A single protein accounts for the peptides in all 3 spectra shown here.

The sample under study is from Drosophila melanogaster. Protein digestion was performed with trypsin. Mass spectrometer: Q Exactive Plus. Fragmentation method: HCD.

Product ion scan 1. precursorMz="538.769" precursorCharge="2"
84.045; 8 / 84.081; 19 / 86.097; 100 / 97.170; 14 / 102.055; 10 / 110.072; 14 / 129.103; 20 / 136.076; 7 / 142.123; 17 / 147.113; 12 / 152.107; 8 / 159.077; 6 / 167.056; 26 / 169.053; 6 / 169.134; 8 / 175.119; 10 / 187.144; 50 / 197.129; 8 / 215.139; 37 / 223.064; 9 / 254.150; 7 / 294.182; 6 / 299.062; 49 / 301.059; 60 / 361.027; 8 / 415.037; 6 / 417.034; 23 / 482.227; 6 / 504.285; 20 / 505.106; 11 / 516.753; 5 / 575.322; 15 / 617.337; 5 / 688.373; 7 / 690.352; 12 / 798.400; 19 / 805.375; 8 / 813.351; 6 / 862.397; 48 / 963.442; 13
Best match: LTGDDAPM[+15.9949]LK (99%)
What each peak is: Imm-K-17 = 84.081; Imm-L/I = 86.097; y1-18 = 129.103; y1 = 147.113; int(TG) = 159.077; a2 = 187.144; b2-18 = 197.129; b2 = 215.139; b3-18 = 254.150; y9^2+ = 482.227; y4 = 504.285; y5 = 575.322; y6 = 690.352; y8-64 = 798.400; y7 = 805.375; y8 = 862.397; y9 = 963.442

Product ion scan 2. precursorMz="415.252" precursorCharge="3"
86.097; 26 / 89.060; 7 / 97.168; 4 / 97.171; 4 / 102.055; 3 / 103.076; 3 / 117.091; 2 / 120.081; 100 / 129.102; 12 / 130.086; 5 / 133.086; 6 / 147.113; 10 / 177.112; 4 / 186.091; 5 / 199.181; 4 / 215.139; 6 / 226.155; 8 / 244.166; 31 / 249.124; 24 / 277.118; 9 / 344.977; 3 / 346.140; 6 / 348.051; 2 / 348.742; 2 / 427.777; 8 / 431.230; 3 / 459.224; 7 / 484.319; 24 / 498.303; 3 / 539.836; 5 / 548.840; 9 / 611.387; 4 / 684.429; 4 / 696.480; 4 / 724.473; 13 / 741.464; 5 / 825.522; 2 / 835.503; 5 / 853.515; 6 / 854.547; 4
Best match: FELLDRILPK (99%)
What each peak is: Imm-L/I = 86.097; Imm-E = 102.055; Imm-F = 120.081; y1-18 = 129.102; y1-17 = 130.086; y1 = 147.113; y2-18 = 226.155; y2 = 244.166; a2 = 249.124; b2 = 277.118; y7^2+ = 427.777; y8^2+ = 484.319; int(LLDR) = 498.303; y9-18^2+ = 539.836; y9^2+ = 548.840; y6 = 741.464; y7 = 854.547

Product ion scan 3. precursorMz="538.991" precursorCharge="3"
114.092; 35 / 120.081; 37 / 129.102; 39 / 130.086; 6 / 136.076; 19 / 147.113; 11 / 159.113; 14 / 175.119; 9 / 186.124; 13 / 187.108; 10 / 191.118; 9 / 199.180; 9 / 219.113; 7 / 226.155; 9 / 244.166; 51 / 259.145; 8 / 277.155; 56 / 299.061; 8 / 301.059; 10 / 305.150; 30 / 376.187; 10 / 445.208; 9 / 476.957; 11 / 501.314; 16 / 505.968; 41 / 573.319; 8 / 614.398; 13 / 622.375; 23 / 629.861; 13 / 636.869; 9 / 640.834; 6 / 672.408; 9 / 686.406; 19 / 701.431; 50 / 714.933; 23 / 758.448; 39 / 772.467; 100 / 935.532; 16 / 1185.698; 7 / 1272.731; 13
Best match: VSGKFELLDRILPK (99%)
What each peak is: Imm-F = 120.081; y1-18 = 129.102; y1-17 = 130.086; y1 = 147.113; a2 = 159.113; b2 = 187.108; y2-18 = 226.155; y2 = 244.166; y12^3+ = 476.957; y13^3+ = 505.968; b10^2+ = 573.319; y10^2+ = 622.375; b11^2+ = 629.861; b12^2+ = 686.406; y12^2+ = 714.933; y13^2+ = 758.448

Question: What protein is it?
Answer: ATP-dependent helicase brm (brm, P25439).